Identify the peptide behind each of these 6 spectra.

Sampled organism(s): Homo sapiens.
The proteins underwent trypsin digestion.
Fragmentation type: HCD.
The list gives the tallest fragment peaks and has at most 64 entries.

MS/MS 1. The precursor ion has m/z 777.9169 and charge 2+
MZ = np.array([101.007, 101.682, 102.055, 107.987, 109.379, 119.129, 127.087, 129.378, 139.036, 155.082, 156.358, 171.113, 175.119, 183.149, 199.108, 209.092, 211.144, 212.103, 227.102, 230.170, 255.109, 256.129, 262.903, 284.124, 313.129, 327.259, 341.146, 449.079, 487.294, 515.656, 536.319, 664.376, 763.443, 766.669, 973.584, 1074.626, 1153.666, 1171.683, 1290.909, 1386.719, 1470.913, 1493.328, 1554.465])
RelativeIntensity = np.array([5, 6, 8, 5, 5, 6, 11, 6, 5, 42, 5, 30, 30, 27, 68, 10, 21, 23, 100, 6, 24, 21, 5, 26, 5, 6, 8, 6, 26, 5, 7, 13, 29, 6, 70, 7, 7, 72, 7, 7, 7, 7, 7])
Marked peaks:
y1 +R 175.119
y4 +TFL 536.319
y5 +Q 664.376
y6 +V 763.443
y8 +PL 973.584
y8²⁺ 487.294
y9 +T 1074.626
y10 +P 1171.683
b3 +[Carbamyl]-GGP 255.109
y10-H2O 1153.666
int(GPE) 284.124
imm. E 102.055
Proposed sequence: [Carbamyl]-GGPEPTPLVQTFLR (99%)

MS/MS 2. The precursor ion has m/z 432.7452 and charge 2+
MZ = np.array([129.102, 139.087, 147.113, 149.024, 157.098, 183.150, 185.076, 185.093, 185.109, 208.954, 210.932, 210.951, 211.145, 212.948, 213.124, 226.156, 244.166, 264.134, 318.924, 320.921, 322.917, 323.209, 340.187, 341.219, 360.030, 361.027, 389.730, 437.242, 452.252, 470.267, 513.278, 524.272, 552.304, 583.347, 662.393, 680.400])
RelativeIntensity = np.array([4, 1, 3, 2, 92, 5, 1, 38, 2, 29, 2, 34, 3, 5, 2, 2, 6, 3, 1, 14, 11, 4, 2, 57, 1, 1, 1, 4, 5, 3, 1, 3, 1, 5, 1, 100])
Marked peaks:
y1 +K 147.113
y2 +P 244.166
y3 +P 341.219
y4 +E 470.267
y5 +L 583.347
y6 +P 680.400
b2 +SP 185.093
b5 +PLE 524.272
y1-H2O 129.102
y2-H2O 226.156
y3-H2O 323.209
y4-H2O 452.252
y6-H2O 662.393
b3-H2O 264.134
a2 157.098
int(PL-CO) 183.150
int(PL) 211.145
int(PLE) 340.187
int(PPLE) 437.242
Proposed sequence: SPPLEPPK (99%)

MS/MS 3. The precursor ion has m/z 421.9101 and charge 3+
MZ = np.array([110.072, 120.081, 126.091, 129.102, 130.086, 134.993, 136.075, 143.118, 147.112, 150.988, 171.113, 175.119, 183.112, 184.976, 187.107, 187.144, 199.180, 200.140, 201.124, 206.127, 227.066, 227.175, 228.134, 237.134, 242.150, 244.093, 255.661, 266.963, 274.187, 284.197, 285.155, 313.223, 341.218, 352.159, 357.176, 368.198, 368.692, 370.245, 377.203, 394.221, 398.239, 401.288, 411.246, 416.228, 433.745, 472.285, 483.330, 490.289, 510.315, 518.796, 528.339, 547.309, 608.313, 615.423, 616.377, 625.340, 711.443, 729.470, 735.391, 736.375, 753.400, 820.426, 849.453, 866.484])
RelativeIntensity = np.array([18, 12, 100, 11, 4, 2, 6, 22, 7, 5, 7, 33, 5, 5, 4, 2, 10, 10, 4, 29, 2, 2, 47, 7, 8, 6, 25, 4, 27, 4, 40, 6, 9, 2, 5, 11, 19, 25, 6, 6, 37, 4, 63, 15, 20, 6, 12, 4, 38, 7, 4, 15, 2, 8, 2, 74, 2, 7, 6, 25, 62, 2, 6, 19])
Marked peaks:
y1 +R 175.119
y2 +V 274.187
y3 +H 411.246
y3²⁺ 206.127
y4 +V 510.315
y4²⁺ 255.661
y5 +D 625.340
y6 +Q 753.400
y6²⁺ 377.203
y7 +L 866.484
y7²⁺ 433.745
y8²⁺ +L 490.289
y9²⁺ +G 518.796
y10²⁺ +G 547.309
b1 +[Acetyl]-K 171.113
b2 +G 228.134
b3 +G 285.155
b4 +L 398.239
y3-NH3 394.221
y5-NH3 608.313
y6-H2O 735.391
y6-NH3 736.375
y6-H2O²⁺ 368.198
y6-NH3²⁺ 368.692
y7-NH3 849.453
a1 143.118
a2 200.140
a4 370.245
int(LL-CO) 199.180
int(LL) 227.175
int(VH) 237.134
int(LQ) 242.150
int(QD) 244.093
int(GLL) 284.197
int(GGLL) 341.218
int(DVH) 352.159
int(LQD) 357.176
imm. H 110.072
Proposed sequence: [Acetyl]-KGGLLQDVHVR (98%)

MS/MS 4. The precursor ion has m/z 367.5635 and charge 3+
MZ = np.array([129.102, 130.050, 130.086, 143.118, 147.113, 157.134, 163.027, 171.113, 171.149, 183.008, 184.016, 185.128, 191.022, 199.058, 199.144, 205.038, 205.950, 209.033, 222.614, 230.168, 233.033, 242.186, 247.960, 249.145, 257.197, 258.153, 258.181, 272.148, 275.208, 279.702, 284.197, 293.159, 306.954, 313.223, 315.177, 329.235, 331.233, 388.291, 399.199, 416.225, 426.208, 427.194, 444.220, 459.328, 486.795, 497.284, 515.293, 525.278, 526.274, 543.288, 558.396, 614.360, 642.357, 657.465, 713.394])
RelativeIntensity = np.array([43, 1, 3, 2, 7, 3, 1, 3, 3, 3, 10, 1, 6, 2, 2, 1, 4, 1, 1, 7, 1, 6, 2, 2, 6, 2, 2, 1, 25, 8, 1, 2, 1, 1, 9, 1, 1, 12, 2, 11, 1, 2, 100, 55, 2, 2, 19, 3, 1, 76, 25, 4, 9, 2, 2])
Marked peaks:
y1 +K 147.113
y2 +K 275.208
y3 +I 388.291
y4 +A 459.328
y4²⁺ 230.168
y5 +V 558.396
y5²⁺ 279.702
y6 +V 657.465
y6²⁺ 329.235
b2 +RT 258.153
b3 +G 315.177
b4 +E 444.220
b4²⁺ 222.614
b5 +V 543.288
b5²⁺ 272.148
b6 +V 642.357
b7 +A 713.394
y1-H2O 129.102
y1-NH3 130.086
y2-H2O 257.197
y2-NH3 258.181
b4-H2O 426.208
b4-NH3 427.194
b5-H2O 525.278
a4 416.225
a5 515.293
a6 614.360
int(VA-CO) 143.118
int(AI-CO) 157.134
int(VA) 171.113
int(VV-CO) 171.149
int(AI) 185.128
int(VV) 199.144
int(IK) 242.186
int(VAI) 284.197
int(AIK) 313.223
Proposed sequence: RTGEVVAIKK (90%)

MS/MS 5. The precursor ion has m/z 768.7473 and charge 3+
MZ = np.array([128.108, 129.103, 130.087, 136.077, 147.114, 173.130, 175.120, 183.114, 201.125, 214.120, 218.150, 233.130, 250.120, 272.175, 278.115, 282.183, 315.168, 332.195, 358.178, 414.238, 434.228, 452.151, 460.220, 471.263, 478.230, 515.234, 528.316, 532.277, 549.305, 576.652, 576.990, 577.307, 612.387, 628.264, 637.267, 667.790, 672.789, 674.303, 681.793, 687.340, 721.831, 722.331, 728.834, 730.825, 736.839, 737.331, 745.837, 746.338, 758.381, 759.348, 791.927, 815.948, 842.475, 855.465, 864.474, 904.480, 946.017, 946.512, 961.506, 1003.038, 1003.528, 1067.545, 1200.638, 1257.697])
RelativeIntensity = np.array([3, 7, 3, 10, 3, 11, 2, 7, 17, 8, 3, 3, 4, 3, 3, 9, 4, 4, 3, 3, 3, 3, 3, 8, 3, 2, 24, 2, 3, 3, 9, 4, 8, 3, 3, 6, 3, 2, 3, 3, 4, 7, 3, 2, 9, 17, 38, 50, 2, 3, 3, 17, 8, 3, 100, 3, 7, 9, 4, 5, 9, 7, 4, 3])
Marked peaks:
y1 +K 147.114
y3 +GQ 332.195
y5 +PV 528.316
y9 842.475
y13 1257.697
y16²⁺ +PYI 815.948
y17²⁺ +P 864.474
y18²⁺ +Y 946.017
y19²⁺ +N 1003.038
b2 +VT 201.125
b4 +VN 414.238
b5 +Y 577.307
y1-H2O 129.103
y1-NH3 130.087
y3-NH3 315.168
y17-H2O²⁺ 855.465
b2-H2O 183.114
b3-H2O 282.183
a2 173.130
a5 549.305
int(VN) 214.120
int(NY-CO) 250.120
int(NY) 278.115
int(YPP) 358.178
int(PPYI) 471.263
int(TVNY) 478.230
int(PPYISE) 687.340
imm. Y 136.077
y18²⁺ isotope 946.512
Proposed sequence: VTVNYPPYISEAKGTGVPVGQK (90%)

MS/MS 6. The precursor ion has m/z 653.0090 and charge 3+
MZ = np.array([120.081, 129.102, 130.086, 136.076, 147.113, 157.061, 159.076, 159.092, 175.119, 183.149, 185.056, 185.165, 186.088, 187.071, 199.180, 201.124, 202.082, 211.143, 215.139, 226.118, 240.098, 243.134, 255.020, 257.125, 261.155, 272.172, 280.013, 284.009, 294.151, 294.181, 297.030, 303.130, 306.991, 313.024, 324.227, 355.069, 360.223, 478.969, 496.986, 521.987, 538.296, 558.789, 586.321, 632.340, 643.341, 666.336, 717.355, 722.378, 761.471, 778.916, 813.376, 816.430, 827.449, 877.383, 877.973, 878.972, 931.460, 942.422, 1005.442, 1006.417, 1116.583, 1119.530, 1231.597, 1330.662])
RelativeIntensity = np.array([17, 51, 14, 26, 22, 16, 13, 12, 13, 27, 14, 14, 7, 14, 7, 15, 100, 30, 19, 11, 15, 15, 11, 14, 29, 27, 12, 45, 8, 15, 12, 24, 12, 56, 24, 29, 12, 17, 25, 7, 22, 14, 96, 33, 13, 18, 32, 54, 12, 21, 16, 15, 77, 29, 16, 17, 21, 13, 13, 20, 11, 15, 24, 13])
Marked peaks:
y1 +K 147.113
y2 +N 261.155
y3 +V 360.223
y5 +PE 586.321
y6 +M 717.355
y7 +V 816.430
y8 +D 931.460
y10 +GK 1116.583
y10²⁺ 558.789
y11 +D 1231.597
y12 +V 1330.662
y13²⁺ +L 722.378
y14²⁺ +I 778.916
y15²⁺ +P 827.449
y16²⁺ +T 877.973
b2 +SN 202.082
b3 +T 303.130
y1-H2O 129.102
y1-NH3 130.086
b2-NH3 185.056
int(PI-CO) 183.149
int(PI) 211.143
int(PIL) 324.227
Proposed sequence: SNTPILVDGKDVMPEVNK at M+1 (90%)